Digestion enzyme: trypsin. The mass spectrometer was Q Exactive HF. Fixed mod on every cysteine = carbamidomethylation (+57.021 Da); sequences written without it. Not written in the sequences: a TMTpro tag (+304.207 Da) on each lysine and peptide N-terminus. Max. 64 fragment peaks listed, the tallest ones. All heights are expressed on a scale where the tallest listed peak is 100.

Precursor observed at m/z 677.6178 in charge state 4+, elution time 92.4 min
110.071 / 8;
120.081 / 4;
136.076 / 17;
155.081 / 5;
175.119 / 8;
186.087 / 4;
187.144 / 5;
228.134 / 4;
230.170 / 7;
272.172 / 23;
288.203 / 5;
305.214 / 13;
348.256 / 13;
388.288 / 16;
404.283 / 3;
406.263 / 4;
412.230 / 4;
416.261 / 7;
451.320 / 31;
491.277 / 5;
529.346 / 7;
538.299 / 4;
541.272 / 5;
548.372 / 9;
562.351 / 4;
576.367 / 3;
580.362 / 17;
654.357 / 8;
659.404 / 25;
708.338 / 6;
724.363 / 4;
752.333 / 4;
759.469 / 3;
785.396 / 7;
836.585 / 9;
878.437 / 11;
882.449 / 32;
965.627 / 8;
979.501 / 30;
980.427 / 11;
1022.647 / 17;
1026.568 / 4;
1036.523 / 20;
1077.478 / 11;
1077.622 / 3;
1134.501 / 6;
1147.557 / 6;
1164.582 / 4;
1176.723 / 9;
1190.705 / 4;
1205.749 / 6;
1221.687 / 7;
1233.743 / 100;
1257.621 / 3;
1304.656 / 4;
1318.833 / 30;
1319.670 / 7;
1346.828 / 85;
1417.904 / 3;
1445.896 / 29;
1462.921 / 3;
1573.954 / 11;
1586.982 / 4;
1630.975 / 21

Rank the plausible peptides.
VKEGPGGIVQGPPMLEAS[+79.9663]PR
Chance of being right: 99%
Runners-up: n/a

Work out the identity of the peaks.
1233.743 -> b7, 1346.828 -> b8, 882.449 -> y8-H3PO4, 979.501 -> y9-H3PO4, 1318.833 -> a8, 1445.896 -> b9, 272.172 -> y2, 1630.975 -> b11, 1036.523 -> y10-H3PO4, 1022.647 -> b4, 305.214 -> intact tag, 1077.478 -> y9, 980.427 -> y8, 1573.954 -> b10, 1176.723 -> b6, 836.585 -> b2, 965.627 -> b3, 175.119 -> y1, 654.357 -> y6-H3PO4, 785.396 -> y7-H3PO4, 1205.749 -> a7, 1134.501 -> y10, 155.081 -> int. GP, 541.272 -> y5-H3PO4, 1164.582 -> y11-H3PO4, 228.134 -> int. VQ, 752.333 -> y6, 412.230 -> y4-H3PO4, 562.351 -> int. KE, 186.087 -> int. QG, 1417.904 -> a9, 404.283 -> b1